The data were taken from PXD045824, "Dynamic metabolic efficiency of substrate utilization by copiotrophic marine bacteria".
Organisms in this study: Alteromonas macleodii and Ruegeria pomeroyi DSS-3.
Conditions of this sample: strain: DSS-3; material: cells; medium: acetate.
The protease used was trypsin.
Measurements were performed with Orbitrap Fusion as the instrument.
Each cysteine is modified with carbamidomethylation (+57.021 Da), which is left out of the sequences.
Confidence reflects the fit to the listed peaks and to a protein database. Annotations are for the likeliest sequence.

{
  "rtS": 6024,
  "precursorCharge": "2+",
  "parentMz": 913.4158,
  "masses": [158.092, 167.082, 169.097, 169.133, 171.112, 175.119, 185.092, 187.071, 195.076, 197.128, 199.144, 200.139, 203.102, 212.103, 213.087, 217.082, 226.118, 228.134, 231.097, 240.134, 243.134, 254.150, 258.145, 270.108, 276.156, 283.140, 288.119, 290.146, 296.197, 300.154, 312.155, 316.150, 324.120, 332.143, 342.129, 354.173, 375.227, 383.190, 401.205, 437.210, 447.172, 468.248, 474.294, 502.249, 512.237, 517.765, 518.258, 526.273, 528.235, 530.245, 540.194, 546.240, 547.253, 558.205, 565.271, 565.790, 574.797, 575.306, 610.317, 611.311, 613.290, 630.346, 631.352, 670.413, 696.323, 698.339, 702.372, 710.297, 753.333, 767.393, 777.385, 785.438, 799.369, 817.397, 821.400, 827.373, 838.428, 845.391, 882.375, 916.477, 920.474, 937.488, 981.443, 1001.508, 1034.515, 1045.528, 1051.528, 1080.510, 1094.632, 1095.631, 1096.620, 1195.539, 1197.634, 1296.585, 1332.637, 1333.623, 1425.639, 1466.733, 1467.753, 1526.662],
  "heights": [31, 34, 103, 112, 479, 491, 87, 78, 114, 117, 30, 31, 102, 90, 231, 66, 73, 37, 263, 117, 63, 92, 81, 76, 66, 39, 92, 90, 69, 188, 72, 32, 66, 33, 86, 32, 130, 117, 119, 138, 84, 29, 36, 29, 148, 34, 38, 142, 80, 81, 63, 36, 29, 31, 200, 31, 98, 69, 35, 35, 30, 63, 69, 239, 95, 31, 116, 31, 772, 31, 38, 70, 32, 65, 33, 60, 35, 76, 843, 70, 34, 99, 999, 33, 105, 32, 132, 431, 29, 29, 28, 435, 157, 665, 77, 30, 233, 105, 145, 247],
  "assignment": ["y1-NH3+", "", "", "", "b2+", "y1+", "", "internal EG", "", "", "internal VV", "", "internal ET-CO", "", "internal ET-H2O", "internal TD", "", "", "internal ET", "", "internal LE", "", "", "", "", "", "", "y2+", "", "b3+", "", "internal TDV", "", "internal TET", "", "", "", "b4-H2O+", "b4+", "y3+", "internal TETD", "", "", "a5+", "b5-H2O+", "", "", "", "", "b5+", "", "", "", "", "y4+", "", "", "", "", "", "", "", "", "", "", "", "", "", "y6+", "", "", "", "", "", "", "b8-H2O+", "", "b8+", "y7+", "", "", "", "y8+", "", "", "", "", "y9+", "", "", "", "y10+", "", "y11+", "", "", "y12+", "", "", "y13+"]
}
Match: GLETETDVVEGMQFDR
Probability: 0.99
Could also be: nothing close
Mods: none
Chemical formula: C76H120N20O30S
Theoretical neutral mass: 1824.8200 Da
Mass error: -1.6 ppm
Share of listed intensity explained: 63%
Backbone bonds with an ion: 13 of 15
Order not shown by the fragments: G1-L2, G11-M12
Another precursor seems to contribute: TNDTGAPQTEGLGLGLGGENGLKPGDPVALDQHYVR (4+), giving y6+ 817.40, y8+ 1001.51, y10+ 1197.63, y13+ 1466.73